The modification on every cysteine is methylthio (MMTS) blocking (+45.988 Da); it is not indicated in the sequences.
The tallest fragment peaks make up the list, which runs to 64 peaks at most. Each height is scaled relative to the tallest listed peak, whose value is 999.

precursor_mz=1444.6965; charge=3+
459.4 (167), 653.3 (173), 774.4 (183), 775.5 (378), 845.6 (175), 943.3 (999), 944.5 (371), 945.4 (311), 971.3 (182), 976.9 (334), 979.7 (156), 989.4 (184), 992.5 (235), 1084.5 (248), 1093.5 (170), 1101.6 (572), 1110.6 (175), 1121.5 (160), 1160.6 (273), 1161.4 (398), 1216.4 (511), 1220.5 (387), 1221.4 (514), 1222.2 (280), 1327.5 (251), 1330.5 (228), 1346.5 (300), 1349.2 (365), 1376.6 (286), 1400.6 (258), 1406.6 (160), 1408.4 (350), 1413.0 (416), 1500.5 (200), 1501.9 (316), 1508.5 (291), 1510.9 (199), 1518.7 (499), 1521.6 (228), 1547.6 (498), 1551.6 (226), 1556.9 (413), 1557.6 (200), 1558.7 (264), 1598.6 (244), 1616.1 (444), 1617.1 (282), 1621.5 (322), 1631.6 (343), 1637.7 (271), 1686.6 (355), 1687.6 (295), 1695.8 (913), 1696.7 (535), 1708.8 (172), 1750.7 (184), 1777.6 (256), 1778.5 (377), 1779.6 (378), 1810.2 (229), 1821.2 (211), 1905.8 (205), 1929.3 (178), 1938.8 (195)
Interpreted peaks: {"459.4": "y4", "775.5": "y7", "943.3": "y9", "989.4": "b19++", "1084.5": "y11-NH3", "1093.5": "a9", "1101.6": "y11", "1121.5": "b9", "1216.4": "y12", "1220.5": "b10", "1327.5": "y13-H2O", "1413.0": "b26++", "1508.5": "y14", "1518.7": "b14", "1556.9": "y30++", "1557.6": "b15-H2O", "1558.7": "b28++ or b15-NH3", "1616.1": "b29++", "1637.7": "y15", "1750.7": "y16", "1777.6": "b17", "1810.2": "y34++", "1905.8": "b18"}
Ranked matches:
1) EGLHYNPYFVGGAIGMAQALYSEIIEYEDGTPATQSQLAK | probable, 90%
PTMs: none
Elemental formula: C195H291N47O63S
Monoisotopic mass: 4331.0733 Da
Intensity explained: 39%
Bonds covered: 15 of 39
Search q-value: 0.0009
Source protein: Cytochrome c1 (BEMITA_LOCUS985, A0A9N9ZZY1)
Position in protein: 210-249
Observed mass: 4331.068 Da

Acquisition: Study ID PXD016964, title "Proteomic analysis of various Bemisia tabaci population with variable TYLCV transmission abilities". Species: Bemisia tabaci. Conditions of this sample: material: whole adult insects; medium: cotton seedlings. Proteolysis was carried out with trypsin. Measured on LTQ Orbitrap Velos. Fragments were measured at unit resolution, so match them within 0.5 m/z.